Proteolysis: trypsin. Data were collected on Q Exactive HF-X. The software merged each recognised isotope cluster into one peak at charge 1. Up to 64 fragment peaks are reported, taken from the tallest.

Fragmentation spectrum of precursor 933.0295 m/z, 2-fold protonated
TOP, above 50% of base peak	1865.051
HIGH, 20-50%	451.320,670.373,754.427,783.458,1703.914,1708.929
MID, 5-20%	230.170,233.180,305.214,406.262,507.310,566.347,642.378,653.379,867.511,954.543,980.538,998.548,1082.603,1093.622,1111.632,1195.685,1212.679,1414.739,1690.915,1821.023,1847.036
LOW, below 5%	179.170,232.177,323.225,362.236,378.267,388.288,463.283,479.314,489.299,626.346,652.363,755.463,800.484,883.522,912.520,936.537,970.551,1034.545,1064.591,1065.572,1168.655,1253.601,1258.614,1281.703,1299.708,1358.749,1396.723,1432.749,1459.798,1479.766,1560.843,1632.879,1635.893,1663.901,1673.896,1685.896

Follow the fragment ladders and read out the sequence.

Precursor m/z 933.0295 at 2+ works out to 1864.044 Da neutral mass.

y ladder (C-terminus first), start = water + proton (19.018):
y1 451.320: +432.302 = K(+304.21)
y2 566.347: +115.027 = D
y3 653.379: +87.032 = S
y4 754.427: +101.048 = T
y5 867.511: +113.084 = L/I
y6 954.543: +87.032 = S
y7 1082.603: +128.060 = Q
y8 1195.685: +113.082 = L/I
y9 1358.749: +163.064 = Y
y10 1459.798: +101.049 = T
From the end of the y ladder to the whole peptide (MH+): 405.25 = T with the terminal +304.21

b ions: N-terminus first, starting mass one proton (1.007):
b1 406.262: +405.255 = T with the terminal +304.21
b2 507.310: +101.048 = T
b3 670.373: +163.063 = Y
b4 783.458: +113.085 = L/I
b6 998.548: +215.090 = perhaps N + T, or Q + S (order unknown)
b7 1111.632: +113.084 = L/I
b8 1212.679: +101.047 = T
b9 1299.708: +87.029 = S
b10 1414.739: +115.031 = D
Mass difference, last b ion to MH+ minus H2O: 432.30 = K(+304.21)

The peptide (+304.21)-TTYIQSITSDK(+304.21) is the match, with a theoretical mass of 1864.044 Da. Note that the steps do not separate L from I.

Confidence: 99%
Ions assigned: 305.214: intact tag | 378.267: a_1+ | 406.262: b_1+ | 451.320: y_1+ | 479.314: a_2+ | 489.299: b_2-H2O+ | 507.310: b_2+ | 566.347: y_2+ | 642.378: a_3+ | 652.363: b_3-H2O+ | 653.379: y_3+ | 670.373: b_3+ | 754.427: y_4+ | 755.463: a_4+ | 783.458: b_4+ | 867.511: y_5+ | 936.537: y_6-H2O+ | 954.543: y_6+ | 970.551: a_6+ | 980.538: b_6-H2O+ | 998.548: b_6+ | 1064.591: y_7-H2O+ | 1065.572: y_7-NH3+ | 1082.603: y_7+ | 1093.622: b_7-H2O+ | 1111.632: b_7+ | 1195.685: y_8+ | 1212.679: b_8+ | 1281.703: b_9-H2O+ | 1299.708: b_9+ | 1358.749: y_9+ | 1396.723: b_10-H2O+ | 1414.739: b_10+ | 1459.798: y_10+ | 1865.051: p+